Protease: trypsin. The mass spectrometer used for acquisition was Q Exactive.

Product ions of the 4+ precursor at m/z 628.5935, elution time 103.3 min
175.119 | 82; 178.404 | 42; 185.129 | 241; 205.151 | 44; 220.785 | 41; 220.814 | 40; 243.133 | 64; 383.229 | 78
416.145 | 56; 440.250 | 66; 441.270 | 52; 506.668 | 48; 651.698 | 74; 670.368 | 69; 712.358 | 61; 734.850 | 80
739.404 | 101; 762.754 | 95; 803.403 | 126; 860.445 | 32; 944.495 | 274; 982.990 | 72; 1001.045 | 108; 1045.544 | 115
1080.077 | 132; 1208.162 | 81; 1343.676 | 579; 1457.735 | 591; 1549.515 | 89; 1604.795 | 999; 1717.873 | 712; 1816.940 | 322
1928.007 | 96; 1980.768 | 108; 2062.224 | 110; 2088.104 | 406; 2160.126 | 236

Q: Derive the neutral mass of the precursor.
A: 2510.345 Da, obtained as 4 × (m/z − 1.00728).

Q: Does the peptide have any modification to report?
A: No, nothing to report.

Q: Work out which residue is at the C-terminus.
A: Residue: arginine (R).

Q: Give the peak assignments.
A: y1 (175.12) | y11 (1343.68) | y12 (1457.74) | y13 (1604.80) | y14 (1717.87) | y15 (1816.94) | y16^2+ (944.50) | y17^2+ (1001.05) | y18 (2088.10) | y19^2+ (1080.08) | b2 (185.13) | internal PASLA (440.25)

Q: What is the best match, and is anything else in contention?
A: {"IAAPASLAVLFNPTRNEAYVTHR": "99%"}

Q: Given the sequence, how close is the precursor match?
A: The calculated m/z is 628.5921, so the error is +2.2 ppm.

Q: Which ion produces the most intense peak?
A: m/z: 1604.795 | Ion: y13 | Description: the last 13 residues (FNPTRNEAYVTHR), charge 1+

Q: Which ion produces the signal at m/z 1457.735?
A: The signal at m/z 1457.735 is annotated y12: the last 12 residues (NPTRNEAYVTHR), charge 1+.